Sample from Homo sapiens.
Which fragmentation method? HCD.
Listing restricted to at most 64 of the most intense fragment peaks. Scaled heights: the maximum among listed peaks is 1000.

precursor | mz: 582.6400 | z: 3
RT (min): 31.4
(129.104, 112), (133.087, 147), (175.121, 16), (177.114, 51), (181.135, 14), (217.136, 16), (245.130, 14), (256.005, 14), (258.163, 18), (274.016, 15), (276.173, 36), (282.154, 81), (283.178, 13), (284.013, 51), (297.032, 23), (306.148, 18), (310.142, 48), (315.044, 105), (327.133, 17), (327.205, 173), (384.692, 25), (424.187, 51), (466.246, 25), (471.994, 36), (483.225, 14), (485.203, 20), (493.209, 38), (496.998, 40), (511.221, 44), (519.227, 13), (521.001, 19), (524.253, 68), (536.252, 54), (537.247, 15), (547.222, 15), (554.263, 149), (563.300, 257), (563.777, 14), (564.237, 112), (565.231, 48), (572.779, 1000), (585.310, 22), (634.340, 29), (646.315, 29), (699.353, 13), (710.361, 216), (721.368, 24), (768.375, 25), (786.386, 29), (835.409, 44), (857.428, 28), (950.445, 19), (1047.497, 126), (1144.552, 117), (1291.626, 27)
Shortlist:
1. [+42.0106]-RKKFPPDNSAPYGAR - good, 90%
Modified residues: acetylation on the N-terminus | Chemical formula: C78H120N24O22 | Calculated mass: 1744.9009 Da | Backbone bonds with an ion: 11 of 14 | Source protein: Fructose-1,6-bisphosphatase 1 (FBP1, P09467) | Residues: 230-244 | Precursor neutral mass: 1744.898 Da | Order not shown by the fragments: R1-K2, Y12-A14
Fragment matches:
175.12	y1
466.25	y4
563.30	y5
282.15	y5(2+)
634.34	y6
721.37	y7
835.41	y8
950.45	y9
1047.50	y10
524.25	y10(2+)
1144.55	y11
572.78	y11(2+)
1291.63	y12
646.32	y12(2+)
710.36	y13(2+)
563.78	y11-H2O(2+)
217.14	internal FP-CO
245.13	internal FP
276.17	internal KF
310.14	internal PPD
327.13	internal PDN
424.19	internal PPDN
485.20	internal PDNSA
511.22	internal PPDNS